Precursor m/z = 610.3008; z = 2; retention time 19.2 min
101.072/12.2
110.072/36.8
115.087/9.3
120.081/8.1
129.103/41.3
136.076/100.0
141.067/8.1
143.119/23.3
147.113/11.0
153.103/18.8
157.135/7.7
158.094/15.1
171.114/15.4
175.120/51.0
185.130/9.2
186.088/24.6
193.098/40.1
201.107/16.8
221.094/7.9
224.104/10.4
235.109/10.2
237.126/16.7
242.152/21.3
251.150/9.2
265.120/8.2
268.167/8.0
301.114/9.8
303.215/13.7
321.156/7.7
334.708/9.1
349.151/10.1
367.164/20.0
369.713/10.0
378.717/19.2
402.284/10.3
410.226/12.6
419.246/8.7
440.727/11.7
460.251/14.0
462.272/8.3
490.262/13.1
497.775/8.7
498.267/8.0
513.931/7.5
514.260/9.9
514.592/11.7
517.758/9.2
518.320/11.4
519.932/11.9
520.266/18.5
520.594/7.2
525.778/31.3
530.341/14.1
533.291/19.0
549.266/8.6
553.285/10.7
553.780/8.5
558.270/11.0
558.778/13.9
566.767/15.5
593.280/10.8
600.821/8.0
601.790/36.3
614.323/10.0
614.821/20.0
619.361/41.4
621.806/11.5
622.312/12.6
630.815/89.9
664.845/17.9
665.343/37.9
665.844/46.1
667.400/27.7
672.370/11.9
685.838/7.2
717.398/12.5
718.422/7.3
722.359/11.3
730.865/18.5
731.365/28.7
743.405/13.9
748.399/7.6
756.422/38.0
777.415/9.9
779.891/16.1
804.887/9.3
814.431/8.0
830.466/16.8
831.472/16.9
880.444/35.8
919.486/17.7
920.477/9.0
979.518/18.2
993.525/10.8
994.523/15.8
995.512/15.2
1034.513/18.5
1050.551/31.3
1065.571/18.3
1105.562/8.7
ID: NADYHTVLMR (99%)
Modifications: none | Molecular formula: C52H82N16O16S | Error: +4.5 ppm | Source protein: Tetratricopeptide repeat-containing protein (SAMN02745219_01555, A0A1M6FUH9) | Location: 94-103 | Measured neutral mass: 1218.587 Da | Termini: one end was not made by the enzyme | Residues whose order the peaks leave open: L8-M9
What each peak is: 136.076 is immonium Y, 175.120 is y1, 619.361 is y5, 756.422 is y6, 110.072 is immonium H, 601.790 is precursor-NH3²⁺, 186.088 is b2, 378.717 is y6²⁺, 1034.513 is y8, 919.486 is y7, 158.094 is a2, 460.251 is y7²⁺, 518.320 is y4, 553.285 is y9²⁺, 369.713 is y6-H2O²⁺, 301.114 is b3, 517.758 is y8²⁺, 1105.562 is y9, 419.246 is y3

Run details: The sample analysed here came from Desulfofundulus sp. TPOSR. Conditions of this sample: strain: TPOSR (DSM 110707); genome: GCF_011393055.1; material: cells; treatment: lactate (20 mM) as electron donor; time: mid-exponential phase. The sample was digested using trypsin. Instrument = Orbitrap Exploris 480; fragmentation = HCD.